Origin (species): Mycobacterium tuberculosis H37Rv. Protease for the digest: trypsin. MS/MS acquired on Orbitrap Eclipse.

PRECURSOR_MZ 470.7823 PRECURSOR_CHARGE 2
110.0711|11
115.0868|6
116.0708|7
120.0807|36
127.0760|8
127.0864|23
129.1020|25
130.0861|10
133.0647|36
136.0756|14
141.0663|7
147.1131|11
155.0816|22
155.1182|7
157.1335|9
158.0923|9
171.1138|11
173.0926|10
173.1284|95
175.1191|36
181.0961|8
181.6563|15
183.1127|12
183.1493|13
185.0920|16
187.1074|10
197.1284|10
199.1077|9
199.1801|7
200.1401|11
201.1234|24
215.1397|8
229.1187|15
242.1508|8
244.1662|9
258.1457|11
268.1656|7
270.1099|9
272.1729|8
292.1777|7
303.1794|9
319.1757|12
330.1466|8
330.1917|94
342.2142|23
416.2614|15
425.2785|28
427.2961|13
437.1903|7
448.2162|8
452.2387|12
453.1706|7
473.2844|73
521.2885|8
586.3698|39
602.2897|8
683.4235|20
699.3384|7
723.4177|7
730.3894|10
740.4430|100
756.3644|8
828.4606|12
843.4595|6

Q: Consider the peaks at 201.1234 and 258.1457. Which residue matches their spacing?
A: The residue matching the gap of 57.0223 is glycine (G), residue mass 57.0215.

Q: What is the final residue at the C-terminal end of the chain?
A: Arginine [R].

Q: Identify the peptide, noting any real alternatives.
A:
  SIGPLGLAGR (confidence 99%)

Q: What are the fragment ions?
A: 740.4430: y8; 173.1284: a2; 473.2844: y5; 586.3698: y6; 175.1191: y1; 201.1234: b2; 342.2142: y7++; 127.0864: int GP-CO; 155.0816: int GP; 683.4235: y7; 416.2614: y4; 183.1127: b2-H2O; 258.1457: b3; 171.1138: int IG; 158.0923: y1-NH3; 303.1794: y3; 242.1508: int GLA; 268.1656: int IGP; 723.4177: y8-NH3

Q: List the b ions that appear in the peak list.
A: b2 and b3.

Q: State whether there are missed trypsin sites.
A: Zero missed sites.

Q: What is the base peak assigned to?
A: The ion observed at m/z 740.4430 is y8. It represents the last 8 residues (GPLGLAGR), charge 1+.

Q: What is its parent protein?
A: Possible conserved membrane protein (Rv3693, O69661), residues 134 to 143.